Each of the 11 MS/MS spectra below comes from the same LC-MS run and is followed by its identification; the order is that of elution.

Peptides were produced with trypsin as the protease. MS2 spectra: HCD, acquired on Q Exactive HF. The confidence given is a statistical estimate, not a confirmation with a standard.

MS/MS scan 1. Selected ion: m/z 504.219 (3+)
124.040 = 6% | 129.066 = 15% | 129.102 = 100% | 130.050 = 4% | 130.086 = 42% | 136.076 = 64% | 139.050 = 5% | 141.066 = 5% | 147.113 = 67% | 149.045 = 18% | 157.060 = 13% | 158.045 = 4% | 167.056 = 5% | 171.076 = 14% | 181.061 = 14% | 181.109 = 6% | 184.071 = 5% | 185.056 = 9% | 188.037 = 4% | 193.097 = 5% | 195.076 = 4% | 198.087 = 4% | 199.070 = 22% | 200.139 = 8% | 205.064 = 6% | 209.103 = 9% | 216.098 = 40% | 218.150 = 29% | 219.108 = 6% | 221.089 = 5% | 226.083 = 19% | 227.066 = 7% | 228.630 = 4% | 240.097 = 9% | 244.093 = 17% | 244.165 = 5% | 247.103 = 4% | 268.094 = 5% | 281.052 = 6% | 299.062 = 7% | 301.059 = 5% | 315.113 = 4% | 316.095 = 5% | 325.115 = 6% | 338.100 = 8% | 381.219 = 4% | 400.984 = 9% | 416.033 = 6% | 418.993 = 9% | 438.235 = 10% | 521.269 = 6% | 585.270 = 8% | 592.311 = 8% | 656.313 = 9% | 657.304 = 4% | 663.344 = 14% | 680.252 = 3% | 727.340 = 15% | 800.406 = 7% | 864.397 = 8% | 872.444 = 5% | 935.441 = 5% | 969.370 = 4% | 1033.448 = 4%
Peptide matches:
- NEQGM(ox)AHAAM(ox)GYAK (99%)
Modifications: oxidation on M5 and oxidation on M10
Calculated mass: 1509.6340 Da
Intensity explained: 64%
Ions assigned:
y(1): 147.113
y(2): 218.150
y(3): 381.219
y(4): 438.235
y(5): 585.270
y(6): 656.313
y(7): 727.340
y(8): 864.397
y(9): 935.441
b(2): 244.093
y(1)-H2O: 129.102
y(1)-NH3: 130.086
y(2)-H2O: 200.139
y(5)-CH4SO: 521.269
y(6)-CH4SO: 592.311
y(7)-CH4SO: 663.344
y(8)-CH4SO: 800.406
b(2)-H2O: 226.083
b(2)-NH3: 227.066
a(2): 216.098
AH-CO internal: 181.109
GM(ox) internal: 205.064
AH internal: 209.103
immonium Y: 136.076

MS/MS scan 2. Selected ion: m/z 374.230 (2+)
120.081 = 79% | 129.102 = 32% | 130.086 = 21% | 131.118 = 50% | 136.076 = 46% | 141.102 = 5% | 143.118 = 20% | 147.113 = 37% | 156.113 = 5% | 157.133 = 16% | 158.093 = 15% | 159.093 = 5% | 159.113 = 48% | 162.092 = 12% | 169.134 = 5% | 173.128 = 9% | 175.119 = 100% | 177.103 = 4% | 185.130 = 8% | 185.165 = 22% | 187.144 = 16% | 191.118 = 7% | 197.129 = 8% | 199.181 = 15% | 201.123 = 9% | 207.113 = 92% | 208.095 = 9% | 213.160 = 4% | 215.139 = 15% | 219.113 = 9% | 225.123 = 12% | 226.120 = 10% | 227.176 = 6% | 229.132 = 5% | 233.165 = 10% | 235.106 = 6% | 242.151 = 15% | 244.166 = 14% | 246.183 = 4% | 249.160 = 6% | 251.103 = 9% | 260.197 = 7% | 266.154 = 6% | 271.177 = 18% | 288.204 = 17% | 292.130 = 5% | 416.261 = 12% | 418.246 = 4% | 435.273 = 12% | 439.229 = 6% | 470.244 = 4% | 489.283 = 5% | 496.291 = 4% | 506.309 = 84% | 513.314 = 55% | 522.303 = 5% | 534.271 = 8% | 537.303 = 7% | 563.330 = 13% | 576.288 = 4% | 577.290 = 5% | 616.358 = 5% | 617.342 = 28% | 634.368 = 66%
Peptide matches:
- IAGFIAR (90%)
Modifications: none
Calculated mass: 746.4439 Da
Intensity explained: 36%
Ions assigned:
y(1): 175.119
y(4): 506.309
y(5): 563.330
y(6): 634.368
b(2): 185.130
b(3): 242.151
y(1)-NH3: 158.093
y(2)-NH3: 229.132
y(4)-NH3: 489.283
y(6)-NH3: 617.342
a(2): 157.133
immonium F: 120.081

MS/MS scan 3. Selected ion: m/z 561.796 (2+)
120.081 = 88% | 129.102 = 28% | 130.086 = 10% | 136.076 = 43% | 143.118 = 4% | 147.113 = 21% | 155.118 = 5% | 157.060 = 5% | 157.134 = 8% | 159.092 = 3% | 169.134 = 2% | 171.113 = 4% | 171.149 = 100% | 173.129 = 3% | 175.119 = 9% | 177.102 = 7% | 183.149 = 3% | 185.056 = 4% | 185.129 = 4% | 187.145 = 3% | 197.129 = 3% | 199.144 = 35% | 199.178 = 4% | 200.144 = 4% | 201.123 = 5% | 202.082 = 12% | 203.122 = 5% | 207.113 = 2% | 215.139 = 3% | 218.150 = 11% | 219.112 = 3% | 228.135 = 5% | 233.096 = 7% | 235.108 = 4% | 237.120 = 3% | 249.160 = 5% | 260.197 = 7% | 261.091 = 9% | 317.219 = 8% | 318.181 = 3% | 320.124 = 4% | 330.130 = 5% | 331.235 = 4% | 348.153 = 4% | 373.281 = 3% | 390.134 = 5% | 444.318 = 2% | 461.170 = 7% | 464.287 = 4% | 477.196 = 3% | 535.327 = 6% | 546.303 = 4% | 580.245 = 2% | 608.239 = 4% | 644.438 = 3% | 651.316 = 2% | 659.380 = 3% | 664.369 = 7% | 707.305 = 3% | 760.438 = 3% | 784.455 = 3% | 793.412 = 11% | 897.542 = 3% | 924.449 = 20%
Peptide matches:
- VVMEEAFVAK (99%)
Modifications: none
Calculated mass: 1121.5791 Da
Intensity explained: 67%
Ions assigned:
y(1): 147.113
y(2): 218.150
y(3): 317.219
y(4): 464.287
y(5): 535.327
y(6): 664.369
y(7): 793.412
y(8): 924.449
b(2): 199.144
y(1)-H2O: 129.102
y(1)-NH3: 130.086
y(2)-NH3: 201.123
a(2): 171.149
VA-CO internal: 143.118
VA internal: 171.113
AF internal: 219.112
ME-CO internal: 233.096
ME internal: 261.091
AFV internal: 318.181
EEA internal: 330.130
EAF internal: 348.153
MEE internal: 390.134
MEEA internal: 461.170
EEAF internal: 477.196
immonium F: 120.081

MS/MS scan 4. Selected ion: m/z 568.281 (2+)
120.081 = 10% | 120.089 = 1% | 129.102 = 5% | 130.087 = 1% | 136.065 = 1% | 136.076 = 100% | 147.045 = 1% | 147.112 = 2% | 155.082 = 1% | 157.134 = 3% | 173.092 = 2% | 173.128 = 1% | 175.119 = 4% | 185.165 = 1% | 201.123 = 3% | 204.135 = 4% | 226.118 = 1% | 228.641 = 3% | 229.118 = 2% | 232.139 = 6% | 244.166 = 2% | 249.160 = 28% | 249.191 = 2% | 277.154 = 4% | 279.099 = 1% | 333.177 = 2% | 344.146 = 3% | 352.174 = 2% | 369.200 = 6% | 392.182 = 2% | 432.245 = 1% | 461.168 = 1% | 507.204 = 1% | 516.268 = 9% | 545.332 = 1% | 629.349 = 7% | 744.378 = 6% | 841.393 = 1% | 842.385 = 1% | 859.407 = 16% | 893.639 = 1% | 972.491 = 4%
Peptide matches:
- YLDDIFHGR (99%)
Modifications: none
Calculated mass: 1134.5458 Da
Intensity explained: 84%
Ions assigned:
y(1): 175.119
y(2): 232.139
y(3): 369.200
y(4): 516.268
y(5): 629.349
y(6): 744.378
y(7): 859.407
y(8): 972.491
b(2): 277.154
b(3): 392.182
b(4): 507.204
y(3)-NH3: 352.174
y(7)-H2O: 841.393
y(7)-NH3: 842.385
a(2): 249.160
LD-CO internal: 201.123
LD internal: 229.118
LDD internal: 344.146
immonium F: 120.081
immonium Y: 136.076

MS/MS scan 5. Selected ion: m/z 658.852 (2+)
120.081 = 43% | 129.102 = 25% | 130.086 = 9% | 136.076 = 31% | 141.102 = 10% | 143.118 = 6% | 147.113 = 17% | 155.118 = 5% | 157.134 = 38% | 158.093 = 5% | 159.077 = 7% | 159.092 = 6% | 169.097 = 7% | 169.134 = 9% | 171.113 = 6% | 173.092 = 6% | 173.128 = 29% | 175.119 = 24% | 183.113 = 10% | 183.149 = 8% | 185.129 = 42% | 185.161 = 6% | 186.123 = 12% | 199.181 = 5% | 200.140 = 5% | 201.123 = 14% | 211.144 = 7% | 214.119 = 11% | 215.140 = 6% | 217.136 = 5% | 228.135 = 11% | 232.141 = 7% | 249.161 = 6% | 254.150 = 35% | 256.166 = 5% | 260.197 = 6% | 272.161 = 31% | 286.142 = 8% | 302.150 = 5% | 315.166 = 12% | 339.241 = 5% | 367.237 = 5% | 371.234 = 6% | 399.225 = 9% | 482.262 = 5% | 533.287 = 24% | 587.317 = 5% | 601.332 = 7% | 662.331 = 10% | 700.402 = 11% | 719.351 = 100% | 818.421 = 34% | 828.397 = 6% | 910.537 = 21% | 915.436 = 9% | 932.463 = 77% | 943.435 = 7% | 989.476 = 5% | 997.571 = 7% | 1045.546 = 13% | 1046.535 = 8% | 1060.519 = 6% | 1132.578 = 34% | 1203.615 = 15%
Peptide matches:
- IASINVGEGMLGR (99%)
Modifications: none
Calculated mass: 1315.6918 Da
Intensity explained: 66%
Ions assigned:
y(1): 175.119
y(2): 232.141
y(5): 533.287
y(6): 662.331
y(7): 719.351
y(8): 818.421
y(9): 932.463
y(10): 1045.546
y(11): 1132.578
y(12): 1203.615
b(2): 185.129
b(3): 272.161
y(1)-NH3: 158.093
y(9)-NH3: 915.436
b(3)-H2O: 254.150
b(4)-H2O: 367.237
b(5)-NH3: 482.262
a(2): 157.134
LG-CO internal: 143.118
AS internal: 159.077
LG internal: 171.113
SI-CO internal: 173.128
SI-H2O internal: 183.113
NV-CO internal: 186.123
IN-CO internal: 200.140
SI internal: 201.123
NV internal: 214.119
IN internal: 228.135
VGE internal: 286.142
SIN internal: 315.166

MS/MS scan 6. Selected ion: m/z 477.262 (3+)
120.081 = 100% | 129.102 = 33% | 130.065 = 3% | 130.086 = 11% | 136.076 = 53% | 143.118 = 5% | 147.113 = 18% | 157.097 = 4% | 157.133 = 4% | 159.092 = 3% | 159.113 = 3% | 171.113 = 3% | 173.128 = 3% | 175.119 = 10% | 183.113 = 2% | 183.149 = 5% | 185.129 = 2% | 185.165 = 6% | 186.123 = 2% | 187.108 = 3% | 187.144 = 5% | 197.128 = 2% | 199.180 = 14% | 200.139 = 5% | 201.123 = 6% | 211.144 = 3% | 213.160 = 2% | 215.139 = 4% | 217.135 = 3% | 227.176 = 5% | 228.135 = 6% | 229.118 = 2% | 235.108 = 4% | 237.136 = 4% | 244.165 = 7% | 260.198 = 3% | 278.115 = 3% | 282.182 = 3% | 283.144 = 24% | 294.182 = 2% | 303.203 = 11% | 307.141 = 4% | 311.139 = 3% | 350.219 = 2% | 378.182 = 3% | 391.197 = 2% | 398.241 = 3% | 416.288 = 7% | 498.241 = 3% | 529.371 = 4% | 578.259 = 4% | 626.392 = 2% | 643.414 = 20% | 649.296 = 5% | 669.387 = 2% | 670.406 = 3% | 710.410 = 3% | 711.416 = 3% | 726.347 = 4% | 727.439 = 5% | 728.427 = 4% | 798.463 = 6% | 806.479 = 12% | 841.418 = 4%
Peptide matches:
- VSVTPIAIAAEAC(cam)K (90%)
Modifications: carbamidomethylation on C13
Calculated mass: 1428.7647 Da
Intensity explained: 17%
Ions assigned:
y(1): 147.113
y(2): 307.141
y(3): 378.182
y(5): 578.259
y(6): 649.296
b(2): 187.108
y(1)-H2O: 129.102
y(1)-NH3: 130.086
a(2): 159.113

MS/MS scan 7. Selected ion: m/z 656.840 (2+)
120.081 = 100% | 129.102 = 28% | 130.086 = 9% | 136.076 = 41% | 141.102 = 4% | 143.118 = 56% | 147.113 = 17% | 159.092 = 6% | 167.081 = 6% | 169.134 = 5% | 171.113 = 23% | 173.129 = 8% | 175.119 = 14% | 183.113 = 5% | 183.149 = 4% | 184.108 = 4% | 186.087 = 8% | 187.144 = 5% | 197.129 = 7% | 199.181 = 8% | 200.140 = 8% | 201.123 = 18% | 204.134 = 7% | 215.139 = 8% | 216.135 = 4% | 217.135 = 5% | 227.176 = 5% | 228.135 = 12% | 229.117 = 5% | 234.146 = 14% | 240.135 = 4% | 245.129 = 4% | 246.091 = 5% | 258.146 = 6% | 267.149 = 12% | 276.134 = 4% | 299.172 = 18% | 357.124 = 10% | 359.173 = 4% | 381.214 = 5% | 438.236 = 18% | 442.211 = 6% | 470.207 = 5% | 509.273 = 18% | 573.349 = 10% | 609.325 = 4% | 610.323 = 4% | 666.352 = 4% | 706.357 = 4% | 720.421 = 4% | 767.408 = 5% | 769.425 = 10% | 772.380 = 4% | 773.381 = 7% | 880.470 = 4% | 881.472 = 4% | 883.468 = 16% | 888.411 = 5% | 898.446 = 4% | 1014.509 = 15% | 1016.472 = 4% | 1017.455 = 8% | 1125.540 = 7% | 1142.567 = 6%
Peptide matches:
- AVQMNIFAGFSK (99%)
Modifications: none
Calculated mass: 1311.6645 Da
Intensity explained: 57%
Ions assigned:
y(1): 147.113
y(2): 234.146
y(3): 381.214
y(4): 438.236
y(5): 509.273
y(7): 769.425
y(8): 883.468
y(9): 1014.509
y(10): 1142.567
b(2): 171.113
b(3): 299.172
y(1)-H2O: 129.102
y(1)-NH3: 130.086
y(2)-H2O: 216.135
y(10)-NH3: 1125.540
a(2): 143.118
VQ-CO internal: 200.140
VQ internal: 228.135
MN internal: 246.091
FAG internal: 276.134
VQM internal: 359.173
immonium F: 120.081

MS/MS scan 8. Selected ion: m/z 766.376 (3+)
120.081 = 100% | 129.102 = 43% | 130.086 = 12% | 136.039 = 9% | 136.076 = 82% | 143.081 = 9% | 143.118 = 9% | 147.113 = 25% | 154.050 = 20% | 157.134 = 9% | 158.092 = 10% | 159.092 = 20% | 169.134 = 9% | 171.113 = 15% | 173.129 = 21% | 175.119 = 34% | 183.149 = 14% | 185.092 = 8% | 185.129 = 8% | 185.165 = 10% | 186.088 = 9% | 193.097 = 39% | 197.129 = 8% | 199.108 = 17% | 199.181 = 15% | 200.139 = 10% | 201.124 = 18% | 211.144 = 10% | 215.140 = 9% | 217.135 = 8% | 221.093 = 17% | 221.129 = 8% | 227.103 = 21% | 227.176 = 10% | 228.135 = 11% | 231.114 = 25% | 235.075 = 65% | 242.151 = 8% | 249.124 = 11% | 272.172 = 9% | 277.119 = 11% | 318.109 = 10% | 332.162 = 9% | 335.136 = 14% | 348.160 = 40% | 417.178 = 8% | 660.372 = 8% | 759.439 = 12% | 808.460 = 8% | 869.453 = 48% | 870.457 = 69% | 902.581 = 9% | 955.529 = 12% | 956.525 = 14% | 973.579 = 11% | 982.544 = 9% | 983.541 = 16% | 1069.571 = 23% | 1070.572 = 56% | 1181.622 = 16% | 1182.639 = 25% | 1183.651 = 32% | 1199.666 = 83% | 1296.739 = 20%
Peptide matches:
- GYNAEGMEFVPETLVEDIKR (90%)
Modifications: none
Calculated mass: 2296.1045 Da
Intensity explained: 36%
Ions assigned:
y(1): 175.119
y(5): 660.372
y(6): 759.439
y(8): 973.579
y(10): 1199.666
b(2): 221.093
b(3): 335.136
y(1)-NH3: 158.092
y(3)-NH3^2+: 200.139
y(10)-NH3: 1182.639
b(3)-NH3: 318.109
a(2): 193.097
immonium F: 120.081
immonium Y: 136.076
y(10)-NH3 isotope: 1183.651

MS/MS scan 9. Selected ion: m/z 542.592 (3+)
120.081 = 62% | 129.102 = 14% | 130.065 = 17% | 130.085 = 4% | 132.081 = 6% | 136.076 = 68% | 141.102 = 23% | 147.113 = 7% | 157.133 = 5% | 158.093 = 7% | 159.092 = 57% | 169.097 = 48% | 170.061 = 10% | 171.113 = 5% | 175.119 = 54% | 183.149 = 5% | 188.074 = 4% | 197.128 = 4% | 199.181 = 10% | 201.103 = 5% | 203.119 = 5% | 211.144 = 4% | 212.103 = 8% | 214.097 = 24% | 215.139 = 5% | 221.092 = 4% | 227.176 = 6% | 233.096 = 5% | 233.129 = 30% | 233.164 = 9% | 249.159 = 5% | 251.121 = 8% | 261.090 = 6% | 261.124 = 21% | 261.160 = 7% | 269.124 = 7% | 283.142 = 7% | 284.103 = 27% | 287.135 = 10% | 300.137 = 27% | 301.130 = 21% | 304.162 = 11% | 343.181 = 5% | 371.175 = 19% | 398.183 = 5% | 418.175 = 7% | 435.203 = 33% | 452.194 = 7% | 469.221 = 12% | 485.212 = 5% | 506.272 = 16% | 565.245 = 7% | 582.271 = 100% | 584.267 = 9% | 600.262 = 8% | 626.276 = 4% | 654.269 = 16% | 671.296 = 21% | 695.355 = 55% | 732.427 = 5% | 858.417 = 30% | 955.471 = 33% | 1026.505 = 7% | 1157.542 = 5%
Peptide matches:
- WNPAMAPYIFMER (99%)
Modifications: none
Calculated mass: 1624.7530 Da
Intensity explained: 80%
Ions assigned:
y(1): 175.119
y(2): 304.162
y(3): 435.203
y(4): 582.271
y(5): 695.355
y(6): 858.417
y(7): 955.471
y(8): 1026.505
y(9): 1157.542
b(2): 301.130
b(3): 398.183
b(4): 469.221
b(5): 600.262
b(6): 671.296
y(1)-NH3: 158.093
y(2)-NH3: 287.135
y(3)-NH3: 418.175
y(4)-NH3: 565.245
b(2)-NH3: 284.103
b(4)-NH3: 452.194
b(6)-NH3: 654.269
PA-CO internal: 141.102
PA internal: 169.097
NP internal: 212.103
ME-CO internal: 233.096
PY-CO internal: 233.129
IF-CO internal: 233.164
ME internal: 261.090
PY internal: 261.124
IF internal: 261.160
NPA internal: 283.142
PAM internal: 300.137
PAMA internal: 371.175
immonium F: 120.081
immonium Y: 136.076
immonium W: 159.092

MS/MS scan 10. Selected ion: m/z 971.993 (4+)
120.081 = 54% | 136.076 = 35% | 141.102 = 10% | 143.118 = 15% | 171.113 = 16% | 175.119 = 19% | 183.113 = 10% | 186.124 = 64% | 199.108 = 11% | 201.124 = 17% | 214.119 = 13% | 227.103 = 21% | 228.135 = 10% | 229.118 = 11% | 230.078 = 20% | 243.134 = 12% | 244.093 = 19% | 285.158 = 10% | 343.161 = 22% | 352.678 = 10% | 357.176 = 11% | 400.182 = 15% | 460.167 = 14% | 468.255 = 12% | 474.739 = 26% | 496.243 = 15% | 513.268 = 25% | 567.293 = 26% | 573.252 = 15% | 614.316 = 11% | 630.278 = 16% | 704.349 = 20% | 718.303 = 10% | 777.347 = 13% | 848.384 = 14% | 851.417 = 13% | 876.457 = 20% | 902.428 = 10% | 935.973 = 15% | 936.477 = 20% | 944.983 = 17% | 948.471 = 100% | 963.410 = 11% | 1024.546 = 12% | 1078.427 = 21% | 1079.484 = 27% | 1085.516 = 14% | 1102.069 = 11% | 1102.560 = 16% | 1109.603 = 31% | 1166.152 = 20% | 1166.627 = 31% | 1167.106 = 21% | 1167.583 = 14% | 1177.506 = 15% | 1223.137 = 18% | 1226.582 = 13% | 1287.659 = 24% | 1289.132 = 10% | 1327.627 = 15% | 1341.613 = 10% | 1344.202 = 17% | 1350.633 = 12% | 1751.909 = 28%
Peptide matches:
- LGINDLSEQDLLELENTVHPLTLTFMPFHSFGTR (90%)
Modifications: none
Calculated mass: 3883.9455 Da
Intensity explained: 59%
Ions assigned:
y(1): 175.119
y(5): 567.293
y(6): 704.349
y(6)^2+: 352.678
y(7): 851.417
y(8): 948.471
y(8)^2+: 474.739
y(10): 1226.582
y(11): 1327.627
y(15): 1751.909
y(15)^2+: 876.457
y(16)^2+: 944.983
y(19)^2+: 1102.069
y(22)^2+: 1287.659
y(23)^2+: 1344.202
b(2): 171.113
b(5): 513.268
b(10): 1085.516
b(22)^2+: 1223.137
y(16)-H2O^2+: 935.973
y(16)-NH3^2+: 936.477
b(5)-NH3: 496.243
a(2): 143.118
LS-H2O internal: 183.113
LS internal: 201.124
IN internal: 228.135
DL internal: 229.118
ND internal: 230.078
LE internal: 243.134
QD internal: 244.093
GIN internal: 285.158
IND internal: 343.161
QDL internal: 357.176
GIND internal: 400.182
SEQD internal: 460.167
immonium F: 120.081

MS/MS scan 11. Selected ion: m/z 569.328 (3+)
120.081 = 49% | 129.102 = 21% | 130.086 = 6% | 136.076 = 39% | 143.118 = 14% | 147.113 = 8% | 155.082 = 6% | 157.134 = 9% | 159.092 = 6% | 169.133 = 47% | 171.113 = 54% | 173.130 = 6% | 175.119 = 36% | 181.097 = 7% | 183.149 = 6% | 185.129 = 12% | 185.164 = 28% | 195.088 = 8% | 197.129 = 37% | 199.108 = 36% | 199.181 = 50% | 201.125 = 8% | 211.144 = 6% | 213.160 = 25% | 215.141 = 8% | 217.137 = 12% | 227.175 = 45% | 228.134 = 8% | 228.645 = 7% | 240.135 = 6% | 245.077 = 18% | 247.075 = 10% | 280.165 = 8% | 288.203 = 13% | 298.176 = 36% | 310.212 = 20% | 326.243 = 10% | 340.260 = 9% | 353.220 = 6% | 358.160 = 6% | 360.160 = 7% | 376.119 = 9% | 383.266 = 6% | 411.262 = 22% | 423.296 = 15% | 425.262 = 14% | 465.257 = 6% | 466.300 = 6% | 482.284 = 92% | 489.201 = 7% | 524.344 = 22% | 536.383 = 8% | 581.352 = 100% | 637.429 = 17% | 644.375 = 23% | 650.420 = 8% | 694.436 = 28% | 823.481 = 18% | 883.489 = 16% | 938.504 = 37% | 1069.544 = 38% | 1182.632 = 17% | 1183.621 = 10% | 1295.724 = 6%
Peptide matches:
- TPVILLMDEIVGHLR (99%)
Modifications: none
Calculated mass: 1704.9597 Da
Intensity explained: 77%
Ions assigned:
y(1): 175.119
y(2): 288.203
y(3): 425.262
y(4): 482.284
y(5): 581.352
y(6): 694.436
y(7): 823.481
y(8): 938.504
y(9): 1069.544
y(10): 1182.632
y(11): 1295.724
b(2): 199.108
b(3): 298.176
b(4): 411.262
b(5): 524.344
b(6): 637.429
b(8): 883.489
y(4)-NH3: 465.257
b(2)-H2O: 181.097
b(3)-H2O: 280.165
a(2): 171.113
a(4): 383.266
PV-CO internal: 169.133
VI-CO internal: 185.164
GH internal: 195.088
PV internal: 197.129
IL-CO internal: 199.181
VI internal: 213.160
IL internal: 227.175
DE internal: 245.077
MD internal: 247.075
PVI internal: 310.212
VIL internal: 326.243
ILL internal: 340.260
DEI internal: 358.160
LMD internal: 360.160
MDE internal: 376.119
PVIL internal: 423.296
LMDE internal: 489.201
PVILL internal: 536.383